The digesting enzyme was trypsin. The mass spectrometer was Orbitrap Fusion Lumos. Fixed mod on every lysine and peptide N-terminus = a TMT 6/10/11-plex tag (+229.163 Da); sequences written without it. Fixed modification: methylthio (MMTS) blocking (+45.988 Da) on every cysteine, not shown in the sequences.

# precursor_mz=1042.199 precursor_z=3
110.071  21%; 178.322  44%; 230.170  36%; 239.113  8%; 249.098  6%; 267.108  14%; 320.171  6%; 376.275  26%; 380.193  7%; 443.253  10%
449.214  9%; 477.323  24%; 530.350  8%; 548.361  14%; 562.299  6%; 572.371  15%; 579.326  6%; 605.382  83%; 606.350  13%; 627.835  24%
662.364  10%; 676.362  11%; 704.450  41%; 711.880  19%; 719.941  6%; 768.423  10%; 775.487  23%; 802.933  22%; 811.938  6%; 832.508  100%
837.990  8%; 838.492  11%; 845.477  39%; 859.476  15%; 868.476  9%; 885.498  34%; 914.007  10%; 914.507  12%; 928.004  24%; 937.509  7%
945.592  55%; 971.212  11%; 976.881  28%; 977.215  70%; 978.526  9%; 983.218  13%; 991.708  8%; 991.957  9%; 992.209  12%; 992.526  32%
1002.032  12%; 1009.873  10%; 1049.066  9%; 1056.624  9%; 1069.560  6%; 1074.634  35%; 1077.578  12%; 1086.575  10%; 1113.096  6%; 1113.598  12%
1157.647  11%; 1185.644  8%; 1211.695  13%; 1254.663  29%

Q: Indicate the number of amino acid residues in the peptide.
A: Length: 25 residues.

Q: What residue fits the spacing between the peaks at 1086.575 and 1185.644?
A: The residue mass of valine (V) is 99.068, which matches the gap of 99.069.

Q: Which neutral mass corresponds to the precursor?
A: From (m/z − 1.00728) × 3 we get 3123.575 Da.

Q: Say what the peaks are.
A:
| m/z | ion |
|---|---|
| 110.07 | imm H |
| 230.17 | whole tag |
| 239.11 | internal-HE-CO |
| 249.10 | internal-HE-H2O |
| 267.11 | internal-HE |
| 376.28 | y1 |
| 380.19 | internal-IHE |
| 443.25 | b6++ |
| 477.32 | y2 |
| 530.35 | y3-H2O |
| 548.36 | y3 |
| 572.37 | b3 |
| 605.38 | y4 |
| 606.35 | y10++ |
| 627.84 | b10-H3PO4++ |
| 676.36 | b11-H3PO4++ |
| 704.45 | y5 |
| 711.88 | b12-H3PO4++ |
| 768.42 | b13-H3PO4++ |
| 775.49 | y6 |
| 802.93 | y13++ |
| 832.51 | y7 |
| 837.99 | y15-H3PO4++ |
| 838.49 | y15-H3PO4++ M+1 |
| 868.48 | b6-NH3 |
| 885.50 | b6 |
| 945.59 | y8 |
| 1056.62 | y9-H2O |
| 1074.63 | y9 |
| 1086.58 | b8 |
| 1157.65 | a9 |
| 1185.64 | b9 |
| 1211.70 | y10 |
| 1254.66 | b10-H3PO4 |

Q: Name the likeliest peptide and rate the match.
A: SVRPTDSNVS[Phospho]PAIS[Phospho]IHEIGAVGATK
Est. probability: 0.99

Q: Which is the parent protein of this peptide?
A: Phosphorylase b kinase regulatory subunit alpha, skeletal muscle isoform (Phka1, P18826), residues 973 to 997.